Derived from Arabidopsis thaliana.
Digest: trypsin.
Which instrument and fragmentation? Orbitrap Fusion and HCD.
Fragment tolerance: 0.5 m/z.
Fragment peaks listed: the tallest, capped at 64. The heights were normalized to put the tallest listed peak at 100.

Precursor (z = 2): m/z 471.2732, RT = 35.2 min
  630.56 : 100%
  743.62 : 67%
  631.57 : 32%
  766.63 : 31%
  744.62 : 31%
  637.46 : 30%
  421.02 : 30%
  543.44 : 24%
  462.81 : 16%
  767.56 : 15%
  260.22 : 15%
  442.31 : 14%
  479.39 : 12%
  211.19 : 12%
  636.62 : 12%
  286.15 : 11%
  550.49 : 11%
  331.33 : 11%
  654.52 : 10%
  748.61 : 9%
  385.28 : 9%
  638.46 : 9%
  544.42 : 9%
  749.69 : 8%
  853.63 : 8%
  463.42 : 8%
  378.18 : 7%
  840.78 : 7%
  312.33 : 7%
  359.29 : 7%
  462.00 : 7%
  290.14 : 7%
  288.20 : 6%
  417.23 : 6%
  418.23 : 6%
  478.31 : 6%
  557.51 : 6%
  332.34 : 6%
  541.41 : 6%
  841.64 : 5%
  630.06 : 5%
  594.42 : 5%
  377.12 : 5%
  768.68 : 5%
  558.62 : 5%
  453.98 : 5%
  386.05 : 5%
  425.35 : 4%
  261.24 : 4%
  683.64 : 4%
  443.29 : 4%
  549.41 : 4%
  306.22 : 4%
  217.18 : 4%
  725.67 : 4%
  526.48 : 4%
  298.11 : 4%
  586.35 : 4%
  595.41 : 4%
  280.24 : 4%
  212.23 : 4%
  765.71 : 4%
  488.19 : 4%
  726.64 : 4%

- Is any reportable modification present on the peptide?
  None to report.

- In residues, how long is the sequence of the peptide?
  Its length is 9 residues.

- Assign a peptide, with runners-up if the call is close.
  TPLSTGPLR
Match probability: 99%
Could also be: nothing close

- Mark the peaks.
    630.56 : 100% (y6)
  743.62 : 67% (y7)
  631.57 : 32% (y6 isotope)
  766.63 : 31% (n/a)
  744.62 : 31% (y7 isotope)
  637.46 : 30% (n/a)
  421.02 : 30% (y8^2)
  543.44 : 24% (y5)
  462.81 : 16% (n/a)
  767.56 : 15% (n/a)
  260.22 : 15% (n/a)
  442.31 : 14% (y4)
  479.39 : 12% (n/a)
  211.19 : 12% (n/a)
  636.62 : 12% (n/a)
  286.15 : 11% (n/a)
  550.49 : 11% (n/a)
  331.33 : 11% (n/a)
  654.52 : 10% (b7)
  748.61 : 9% (n/a)
  385.28 : 9% (y3)
  638.46 : 9% (n/a)
  544.42 : 9% (y5 isotope)
  749.69 : 8% (n/a)
  853.63 : 8% (n/a)
  463.42 : 8% (n/a)
  378.18 : 7% (n/a)
  840.78 : 7% (n/a)
  312.33 : 7% (b3)
  359.29 : 7% (n/a)
  462.00 : 7% (n/a)
  290.14 : 7% (n/a)
  288.20 : 6% (y2)
  417.23 : 6% (n/a)
  418.23 : 6% (n/a)
  478.31 : 6% (n/a)
  557.51 : 6% (b6)
  332.34 : 6% (n/a)
  541.41 : 6% (n/a)
  841.64 : 5% (n/a)
  630.06 : 5% (n/a)
  594.42 : 5% (n/a)
  377.12 : 5% (n/a)
  768.68 : 5% (n/a)
  558.62 : 5% (n/a)
  453.98 : 5% (n/a)
  386.05 : 5% (n/a)
  425.35 : 4% (y4-17)
  261.24 : 4% (n/a)
  683.64 : 4% (n/a)
  443.29 : 4% (y4 isotope)
  549.41 : 4% (n/a)
  306.22 : 4% (n/a)
  217.18 : 4% (n/a)
  725.67 : 4% (n/a)
  526.48 : 4% (y5-17)
  298.11 : 4% (n/a)
  586.35 : 4% (n/a)
  595.41 : 4% (n/a)
  280.24 : 4% (n/a)
  212.23 : 4% (n/a)
  765.71 : 4% (n/a)
  488.19 : 4% (n/a)
  726.64 : 4% (n/a)

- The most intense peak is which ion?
  You are looking at y6 at m/z 630.56, which corresponds to the last 6 residues (STGPLR), charge 1+.